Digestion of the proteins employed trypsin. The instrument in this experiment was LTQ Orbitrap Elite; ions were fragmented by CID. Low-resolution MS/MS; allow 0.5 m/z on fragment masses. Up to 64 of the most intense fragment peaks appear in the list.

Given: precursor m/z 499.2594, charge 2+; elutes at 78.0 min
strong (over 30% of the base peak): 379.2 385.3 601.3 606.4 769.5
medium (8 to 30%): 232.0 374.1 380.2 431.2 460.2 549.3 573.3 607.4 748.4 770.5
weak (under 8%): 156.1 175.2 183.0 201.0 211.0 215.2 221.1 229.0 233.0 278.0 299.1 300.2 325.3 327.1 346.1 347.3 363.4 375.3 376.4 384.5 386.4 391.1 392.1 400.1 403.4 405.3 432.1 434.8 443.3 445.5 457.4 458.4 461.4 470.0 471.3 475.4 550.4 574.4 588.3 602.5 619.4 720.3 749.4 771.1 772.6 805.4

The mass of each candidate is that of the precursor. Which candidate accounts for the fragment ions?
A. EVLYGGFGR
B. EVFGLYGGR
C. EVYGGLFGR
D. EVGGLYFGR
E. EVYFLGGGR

Answer: C
Matching b and y ions: 8 for A, 7 for B, 11 for C, 8 for D and 9 for E.

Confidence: secure, 99%
Marked peaks: 175.2 [y_1], 232.0 [y_2], 379.2 [y_3], 549.3 [y_5], 606.4 [y_6], 769.5 [y_7], 385.3 [y_7++], 229.0 [b_2], 619.4 [b_6], 211.0 [b_2-H2O], 374.1 [b_3-H2O], 431.2 [b_4-H2O], 601.3 [b_6-H2O], 748.4 [b_7-H2O], 375.3 [b_3-H2O isotope], 380.2 [y_3 isotope], 432.1 [b_4-H2O isotope], 550.4 [y_5 isotope], 602.5 [b_6-H2O isotope], 607.4 [y_6 isotope], 749.4 [b_7-H2O isotope], 770.5 [y_7 isotope]